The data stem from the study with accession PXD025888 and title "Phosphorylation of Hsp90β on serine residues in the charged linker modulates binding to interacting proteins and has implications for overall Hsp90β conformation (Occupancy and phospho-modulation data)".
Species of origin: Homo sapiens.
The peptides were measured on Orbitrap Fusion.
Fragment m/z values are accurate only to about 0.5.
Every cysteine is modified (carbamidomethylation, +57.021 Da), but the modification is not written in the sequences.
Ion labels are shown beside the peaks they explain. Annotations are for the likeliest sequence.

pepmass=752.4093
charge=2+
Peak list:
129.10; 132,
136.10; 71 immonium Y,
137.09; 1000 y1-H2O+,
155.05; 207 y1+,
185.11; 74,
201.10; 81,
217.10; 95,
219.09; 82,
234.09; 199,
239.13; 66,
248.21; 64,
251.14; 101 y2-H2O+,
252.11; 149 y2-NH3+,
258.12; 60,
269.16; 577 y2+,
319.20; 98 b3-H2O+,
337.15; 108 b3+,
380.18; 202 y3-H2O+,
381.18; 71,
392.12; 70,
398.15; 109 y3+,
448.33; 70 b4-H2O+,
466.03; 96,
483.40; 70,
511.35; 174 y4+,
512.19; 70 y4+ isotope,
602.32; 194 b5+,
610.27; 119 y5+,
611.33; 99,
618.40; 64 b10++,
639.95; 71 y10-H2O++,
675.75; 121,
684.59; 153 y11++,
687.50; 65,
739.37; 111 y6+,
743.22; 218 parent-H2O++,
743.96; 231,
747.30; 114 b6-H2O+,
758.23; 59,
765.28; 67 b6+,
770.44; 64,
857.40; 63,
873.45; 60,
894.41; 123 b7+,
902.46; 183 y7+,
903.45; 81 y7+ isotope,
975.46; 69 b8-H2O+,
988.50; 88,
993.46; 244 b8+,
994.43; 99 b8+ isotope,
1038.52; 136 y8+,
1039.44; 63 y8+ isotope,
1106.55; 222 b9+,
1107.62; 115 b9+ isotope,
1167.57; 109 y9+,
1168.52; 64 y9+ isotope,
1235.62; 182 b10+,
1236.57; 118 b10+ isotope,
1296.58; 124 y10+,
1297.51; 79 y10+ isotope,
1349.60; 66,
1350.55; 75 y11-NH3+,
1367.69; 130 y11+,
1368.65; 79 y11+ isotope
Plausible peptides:
#1 K[Label:13C(6)15N(2)]AEEK[Label:13C(6)15N(2)]YEVLENK[Label:13C(6)15N(2)] [very strong]
Chemical formula: C47[13C]18H106N10[15N]6O23; Theoretical neutral mass: 1502.8043 Da; Mass error: -0.1 ppm; From protein: Structural maintenance of chromosomes protein 2 (SMC2, O95347); Residues: 768-779; Organism: Homo sapiens; Measured neutral mass: 1502.804 Da; Stretches of unproven order: none